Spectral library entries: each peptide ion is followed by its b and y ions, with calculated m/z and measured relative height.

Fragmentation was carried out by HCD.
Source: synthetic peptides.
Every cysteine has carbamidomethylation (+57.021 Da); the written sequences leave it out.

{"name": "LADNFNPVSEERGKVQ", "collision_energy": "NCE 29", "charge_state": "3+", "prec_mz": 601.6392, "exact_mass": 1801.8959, "mz_array": [147.076, 185.128, 246.145, 300.155, 358.706, 414.198, 423.227, 431.261, 466.743, 561.267, 564.804, 587.362, 621.826, 675.310, 695.360, 716.405, 752.381, 809.895, 828.921, 845.413, 932.480, 1031.548, 1128.601, 1242.644], "intensity_array": [80, 510, 50, 130, 30, 70, 20, 20, 60, 80, 1000, 30, 550, 60, 240, 50, 210, 600, 20, 420, 300, 60, 420, 70], "label": ["y1", "b2", "y2", "b3", "y6(2+)", "b4", "y7(2+)", "y4", "y8(2+)", "b5", "y10(2+)", "y5", "y11(2+)", "b6", "y12(2+)", "y6", "y13(2+)", "y14(2+)", "b15(2+)", "y15(2+)", "y8", "y9", "y10", "y11"]}

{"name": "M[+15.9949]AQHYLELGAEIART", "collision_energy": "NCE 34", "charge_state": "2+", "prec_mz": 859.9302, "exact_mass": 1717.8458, "mz_array": [219.080, 276.167, 347.138, 347.204, 445.197, 460.288, 484.197, 530.250, 589.330, 647.261, 660.367, 686.865, 717.389, 750.894, 760.345, 786.412, 800.401, 830.473, 889.387, 959.516, 1002.471, 1059.493, 1072.600, 1130.530, 1235.663, 1259.573, 1372.722, 1500.781, 1571.818], "intensity_array": [160, 60, 460, 110, 10, 250, 350, 30, 80, 200, 110, 330, 610, 40, 90, 90, 20, 570, 90, 610, 40, 20, 990, 20, 1000, 40, 430, 50, 20], "label": ["b2", "y2", "b3", "y3", "b7(2+)", "y4", "b4", "b9(2+)", "y5", "b5", "y6", "y12(2+)", "y7", "y13(2+)", "b6", "y14(2+)", "b14(2+)", "y8", "b7", "y9", "b8", "b9", "y10", "b10", "y11", "b11", "y12", "y13", "y14"]}

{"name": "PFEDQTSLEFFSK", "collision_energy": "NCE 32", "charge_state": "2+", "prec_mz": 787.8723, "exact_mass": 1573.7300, "mz_array": [147.113, 234.145, 245.128, 374.171, 381.213, 489.198, 528.282, 617.257, 657.324, 718.304, 739.346, 770.408, 805.336, 857.440, 918.420, 958.488, 1047.463, 1086.547, 1194.531, 1201.573, 1330.616, 1477.685], "intensity_array": [260, 690, 1000, 510, 500, 570, 670, 200, 350, 90, 50, 220, 70, 450, 60, 520, 220, 260, 90, 530, 640, 360], "label": ["y1", "y2", "b2", "b3", "y3", "b4", "y4", "b5", "y5", "b6", "y12(2+)", "y6", "b7", "y7", "b8", "y8", "b9", "y9", "b10", "y10", "y11", "y12"]}

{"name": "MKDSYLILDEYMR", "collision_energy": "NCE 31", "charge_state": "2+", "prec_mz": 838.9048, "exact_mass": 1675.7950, "mz_array": [175.119, 260.143, 306.159, 375.170, 462.202, 469.223, 598.265, 625.265, 713.292, 738.349, 773.385, 826.376, 851.433, 939.460, 964.517, 1052.544, 1079.544, 1215.608, 1302.640, 1417.667, 1502.691, 1545.762], "intensity_array": [190, 350, 60, 330, 130, 200, 580, 180, 460, 270, 300, 990, 180, 1000, 60, 960, 30, 360, 530, 990, 10, 30], "label": ["y1", "b2", "y2", "b3", "b4", "y3", "y4", "b5", "y5", "b6", "y12(2+)", "y6", "b7", "y7", "b8", "y8", "b9", "y9", "y10", "y11", "b12", "y12"]}

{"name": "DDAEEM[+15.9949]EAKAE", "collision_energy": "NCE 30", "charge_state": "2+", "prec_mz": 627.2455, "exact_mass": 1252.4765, "mz_array": [148.060, 219.098, 231.061, 302.098, 347.193, 412.179, 418.230, 431.141, 512.219, 547.272, 560.183, 694.308, 707.219, 823.350, 836.261, 907.299, 952.393, 1023.430, 1106.431], "intensity_array": [400, 530, 1000, 700, 650, 60, 390, 270, 150, 350, 130, 490, 60, 690, 80, 200, 380, 130, 120], "label": ["y1", "y2", "b2", "b3", "y3", "y7(2+)", "y4", "b4", "y9(2+)", "y5", "b5", "y6", "b6", "y7", "b7", "b8", "y8", "y9", "b10"]}

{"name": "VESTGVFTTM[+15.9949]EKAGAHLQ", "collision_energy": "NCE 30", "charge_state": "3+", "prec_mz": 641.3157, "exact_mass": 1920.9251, "mz_array": [147.076, 229.118, 260.160, 316.150, 397.219, 468.257, 474.219, 500.748, 525.278, 551.271, 573.288, 596.315, 601.795, 675.330, 724.410, 724.864, 753.375, 803.898, 821.404, 847.414, 853.453, 911.936, 1000.488, 1101.536, 1202.583, 1349.652], "intensity_array": [186, 1000, 163, 116, 116, 23, 58, 35, 81, 81, 23, 116, 198, 500, 70, 116, 314, 151, 35, 570, 70, 105, 47, 70, 93, 81], "label": ["y1", "b2", "y2", "b3", "y3", "y4", "b5", "y9(2+)", "y5", "y10(2+)", "b6", "y6", "y11(2+)", "y12(2+)", "y7", "y13(2+)", "y14(2+)", "y15(2+)", "b8", "y16(2+)", "y8", "y17(2+)", "y9", "y10", "y11", "y12"]}

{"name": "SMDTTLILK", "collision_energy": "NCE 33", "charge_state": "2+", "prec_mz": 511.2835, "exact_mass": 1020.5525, "mz_array": [147.113, 219.080, 260.197, 334.107, 373.281, 486.365, 587.413, 688.460, 803.487, 934.528], "intensity_array": [220, 190, 210, 70, 150, 50, 150, 240, 1000, 40], "label": ["y1", "b2", "y2", "b3", "y3", "y4", "y5", "y6", "y7", "y8"]}

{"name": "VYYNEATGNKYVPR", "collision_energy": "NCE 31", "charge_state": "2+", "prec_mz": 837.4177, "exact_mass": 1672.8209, "mz_array": [175.119, 263.139, 272.172, 371.240, 417.235, 426.202, 467.759, 503.277, 534.303, 540.245, 567.799, 624.820, 662.398, 669.288, 706.352, 740.325, 776.441, 787.884, 833.463, 934.510, 1005.548, 1134.590, 1140.532, 1248.633, 1303.595, 1402.664, 1411.696], "intensity_array": [130, 840, 1000, 330, 20, 120, 60, 80, 320, 70, 130, 360, 120, 120, 750, 30, 100, 310, 640, 750, 860, 350, 40, 510, 70, 80, 320], "label": ["y1", "b2", "y2", "y3", "y7(2+)", "b3", "y8(2+)", "y9(2+)", "y4", "b4", "y10(2+)", "y11(2+)", "y5", "b5", "y12(2+)", "b6", "y6", "y13(2+)", "y7", "y8", "y9", "y10", "b10", "y11", "b11", "b12", "y12"]}

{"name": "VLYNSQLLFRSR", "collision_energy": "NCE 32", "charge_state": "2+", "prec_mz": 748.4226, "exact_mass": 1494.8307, "mz_array": [175.119, 213.160, 262.151, 376.223, 396.248, 418.252, 460.277, 490.266, 503.793, 560.815, 565.320, 577.298, 642.346, 661.367, 678.405, 698.888, 705.357, 791.489, 818.441, 919.547, 1006.579, 1078.593, 1120.622, 1234.694, 1283.686, 1321.726], "intensity_array": [980, 1000, 330, 190, 40, 110, 110, 60, 220, 290, 180, 90, 1000, 540, 220, 660, 140, 170, 110, 150, 200, 80, 240, 140, 180, 190], "label": ["y1", "b2", "y2", "b3", "y6(2+)", "y3", "y7(2+)", "b4", "y8(2+)", "y9(2+)", "y4", "b5", "y10(2+)", "b11(2+)", "y5", "y11(2+)", "b6", "y6", "b7", "y7", "y8", "b9", "y9", "b10", "y10", "b11"]}

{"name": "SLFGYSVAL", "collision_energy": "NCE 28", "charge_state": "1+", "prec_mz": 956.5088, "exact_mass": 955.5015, "mz_array": [132.102, 201.123, 203.139, 302.207, 348.192, 389.239, 405.213, 552.303, 568.277, 655.309, 754.377, 756.393, 825.414], "intensity_array": [21, 333, 280, 86, 365, 118, 1000, 108, 667, 527, 269, 161, 215], "label": ["y1", "b2", "y2", "y3", "b3", "y4", "b4", "y5", "b5", "b6", "b7", "y7", "b8"]}

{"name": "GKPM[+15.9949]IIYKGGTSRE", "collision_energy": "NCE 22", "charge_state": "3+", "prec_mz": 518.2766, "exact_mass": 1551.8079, "mz_array": [186.124, 606.284, 684.353], "intensity_array": [273, 91, 1000], "label": ["b2", "y6", "y12(2+)"]}

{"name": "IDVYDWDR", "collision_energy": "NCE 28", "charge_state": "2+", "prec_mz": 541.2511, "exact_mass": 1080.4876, "mz_array": [175.119, 229.118, 290.146, 328.187, 377.661, 427.196, 476.225, 591.252, 606.277, 754.315, 853.384, 968.411], "intensity_array": [90, 670, 40, 180, 10, 80, 260, 450, 10, 1000, 930, 830], "label": ["y1", "b2", "y2", "b3", "y5(2+)", "y6(2+)", "y3", "y4", "b5", "y5", "y6", "y7"]}

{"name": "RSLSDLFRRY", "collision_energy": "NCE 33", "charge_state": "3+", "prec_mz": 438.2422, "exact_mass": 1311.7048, "mz_array": [244.140, 338.182, 357.224, 377.722, 435.235, 444.257, 478.751, 488.272, 535.293, 559.283, 578.809, 672.367], "intensity_array": [34, 52, 86, 1000, 17, 86, 34, 34, 52, 896, 190, 52], "label": ["b2", "y2", "b3", "y5(2+)", "y6(2+)", "b4", "y7(2+)", "b8(2+)", "y8(2+)", "b5", "y9(2+)", "b6"]}

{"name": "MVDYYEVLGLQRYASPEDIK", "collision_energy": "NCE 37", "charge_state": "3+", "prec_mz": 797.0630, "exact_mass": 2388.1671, "mz_array": [147.113, 231.116, 260.197, 346.143, 375.224, 504.266, 509.206, 601.319, 660.351, 688.351, 688.862, 745.404, 759.388, 794.938, 859.460, 922.452, 940.991, 1022.523, 1078.553, 1080.036, 1129.571, 1206.611, 1319.695, 1376.717, 1489.801, 1588.869, 1717.912], "intensity_array": [750, 560, 1000, 930, 210, 40, 60, 420, 30, 170, 160, 160, 80, 150, 140, 50, 120, 80, 60, 80, 30, 50, 40, 390, 230, 80, 50], "label": ["y1", "b2", "y2", "b3", "y3", "y4", "b4", "y5", "y11(2+)", "y6", "y12(2+)", "y13(2+)", "y7", "y14(2+)", "y15(2+)", "y8", "y16(2+)", "y17(2+)", "y9", "y18(2+)", "y19(2+)", "y10", "y11", "y12", "y13", "y14", "y15"]}